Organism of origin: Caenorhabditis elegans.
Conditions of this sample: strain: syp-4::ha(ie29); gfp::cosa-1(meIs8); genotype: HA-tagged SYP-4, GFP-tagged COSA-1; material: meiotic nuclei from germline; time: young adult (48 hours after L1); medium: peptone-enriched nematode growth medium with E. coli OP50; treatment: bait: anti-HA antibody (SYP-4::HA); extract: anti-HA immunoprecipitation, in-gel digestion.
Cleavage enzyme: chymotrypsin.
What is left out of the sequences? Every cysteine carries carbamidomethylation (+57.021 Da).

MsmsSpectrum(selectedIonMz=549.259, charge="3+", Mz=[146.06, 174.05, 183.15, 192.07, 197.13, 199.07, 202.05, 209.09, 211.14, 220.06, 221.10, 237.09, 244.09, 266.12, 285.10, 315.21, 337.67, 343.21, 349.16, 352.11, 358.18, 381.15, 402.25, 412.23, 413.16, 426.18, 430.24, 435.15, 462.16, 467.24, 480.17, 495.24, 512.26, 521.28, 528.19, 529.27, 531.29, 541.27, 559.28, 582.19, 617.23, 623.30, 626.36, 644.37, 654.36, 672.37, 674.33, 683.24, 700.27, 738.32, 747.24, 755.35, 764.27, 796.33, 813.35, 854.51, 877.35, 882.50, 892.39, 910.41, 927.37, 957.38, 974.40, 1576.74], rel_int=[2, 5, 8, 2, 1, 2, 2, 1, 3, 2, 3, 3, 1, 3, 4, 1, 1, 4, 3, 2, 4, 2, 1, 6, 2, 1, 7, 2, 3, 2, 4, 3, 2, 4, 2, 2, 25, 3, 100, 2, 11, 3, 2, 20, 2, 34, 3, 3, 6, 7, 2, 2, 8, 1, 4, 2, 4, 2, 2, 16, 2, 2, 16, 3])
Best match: RSVSELPIM[+15.9949]HQDW[+31.9898]
Est. probability: 0.90
Modifications: oxidation on M9 and dioxidation on W13 | Molecular formula: C70H108N20O24S | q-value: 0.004 | Measured neutral mass: 1644.755 Da | Residues the ladder does not order: R1-V3
Peak annotations: 559.28 is b5, 672.37 is b6, 531.29 is a5, 644.37 is a6, 974.40 is y7, 910.41 is y7-CH4SO, 617.23 is y4, 764.27 is y5, 183.15 is LP-CO internal, 430.24 is b4, 738.32 is PIM[+15.9949]HQD internal, 700.27 is y5-CH4SO, 412.23 is b4-H2O, 480.17 is y3, 358.18 is PIM[+15.9949] internal, 285.10 is M[+15.9949]H internal, 877.35 is y6, 343.21 is b3, 813.35 is y6-CH4SO, 266.12 is HQ internal, 462.16 is y3-H2O, 541.27 is b5-H2O, 623.30 is PIM[+15.9949]HQ internal, 495.24 is PIM[+15.9949]H internal, 237.09 is y1, 211.14 is LP internal, 352.11 is y2, 413.16 is M[+15.9949]HQ internal, 381.15 is HQD internal, 528.19 is M[+15.9949]HQD internal, 854.51 is a8, 747.24 is y5-NH3, 957.38 is y7-NH3, 882.50 is b8, 654.36 is b6-H2O, 244.09 is QD internal, 315.21 is a3, 402.25 is a4